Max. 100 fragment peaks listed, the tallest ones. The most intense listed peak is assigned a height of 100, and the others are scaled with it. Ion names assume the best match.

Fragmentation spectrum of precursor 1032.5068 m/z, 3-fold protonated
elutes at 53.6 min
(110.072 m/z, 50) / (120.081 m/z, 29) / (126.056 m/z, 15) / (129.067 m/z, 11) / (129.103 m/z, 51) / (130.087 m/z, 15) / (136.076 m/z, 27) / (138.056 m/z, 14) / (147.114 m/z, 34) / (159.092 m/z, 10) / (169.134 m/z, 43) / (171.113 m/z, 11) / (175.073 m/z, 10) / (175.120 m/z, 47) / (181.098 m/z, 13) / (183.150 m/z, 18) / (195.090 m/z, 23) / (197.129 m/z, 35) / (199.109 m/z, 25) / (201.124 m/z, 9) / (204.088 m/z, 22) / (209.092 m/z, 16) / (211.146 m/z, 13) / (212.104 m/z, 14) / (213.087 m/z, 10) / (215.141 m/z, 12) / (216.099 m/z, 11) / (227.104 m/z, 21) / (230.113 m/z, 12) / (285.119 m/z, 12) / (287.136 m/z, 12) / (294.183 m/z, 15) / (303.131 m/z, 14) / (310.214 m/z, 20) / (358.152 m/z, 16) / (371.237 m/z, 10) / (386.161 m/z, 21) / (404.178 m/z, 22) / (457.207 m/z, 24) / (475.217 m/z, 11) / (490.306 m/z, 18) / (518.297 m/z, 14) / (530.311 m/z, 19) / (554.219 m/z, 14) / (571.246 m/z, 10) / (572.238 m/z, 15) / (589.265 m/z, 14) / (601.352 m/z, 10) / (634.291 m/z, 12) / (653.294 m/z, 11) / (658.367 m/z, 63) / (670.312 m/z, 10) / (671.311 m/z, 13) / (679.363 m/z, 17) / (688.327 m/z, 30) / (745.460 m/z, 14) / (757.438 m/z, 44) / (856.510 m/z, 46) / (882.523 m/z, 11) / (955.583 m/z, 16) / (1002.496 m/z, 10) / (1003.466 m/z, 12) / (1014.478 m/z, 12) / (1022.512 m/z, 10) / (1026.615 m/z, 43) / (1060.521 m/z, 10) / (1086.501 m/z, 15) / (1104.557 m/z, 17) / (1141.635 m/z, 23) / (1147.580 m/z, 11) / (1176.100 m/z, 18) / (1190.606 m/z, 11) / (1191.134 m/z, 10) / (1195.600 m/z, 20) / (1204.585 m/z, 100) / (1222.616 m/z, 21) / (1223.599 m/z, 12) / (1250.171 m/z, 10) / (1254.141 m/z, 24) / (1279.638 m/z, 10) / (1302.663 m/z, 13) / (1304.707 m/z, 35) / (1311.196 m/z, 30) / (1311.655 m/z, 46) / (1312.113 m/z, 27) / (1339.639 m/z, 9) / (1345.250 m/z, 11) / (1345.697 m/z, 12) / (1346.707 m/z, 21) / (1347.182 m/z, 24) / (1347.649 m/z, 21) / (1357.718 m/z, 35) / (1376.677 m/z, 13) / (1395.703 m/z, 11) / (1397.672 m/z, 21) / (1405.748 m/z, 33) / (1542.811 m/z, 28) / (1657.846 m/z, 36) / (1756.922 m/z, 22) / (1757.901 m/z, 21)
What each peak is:
y1: 175.120
y6: 530.311
y7: 601.352
y8: 658.367
y9: 757.438
y10: 856.510
y11: 955.583
y12: 1026.615
y13: 1141.635
y14: 1304.707
y15: 1405.748
y16: 1542.811
y17: 1657.846
y18: 1756.922
y23++: 1147.580
y24++: 1176.100
y25++: 1204.585
y26++: 1254.141
y28++: 1346.707
b2: 175.073
b3: 303.131
b4: 404.178
b5: 475.217
b6: 589.265
b7: 688.327
b14: 1339.639
b27++: 1312.113
y25-H2O++: 1195.600
y27-NH3++: 1302.663
b3-H2O: 285.119
b4-H2O: 386.161
b5-H2O: 457.207
b6-H2O: 571.246
b6-NH3: 572.238
b7-H2O: 670.312
b7-NH3: 671.311
int GA: 129.067
int AV: 171.113
int TV: 201.124
int SQ: 216.099
int TAN: 287.136
Imm-H: 110.072
Imm-Y: 136.076
Ranked matches: {"SSQTANVGGSSYTVVDHTYDAVVVGAGGAGLR": "almost certain, 99%"}
Modified residues: none
Formula: C131H207N39O48
Calculated monoisotopic mass: 3094.4956 Da
Error: +1.0 ppm
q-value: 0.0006
Observed mass: 3094.499 Da

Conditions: Peptides were generated by digestion with trypsin. Precursor fragmentation: HCD.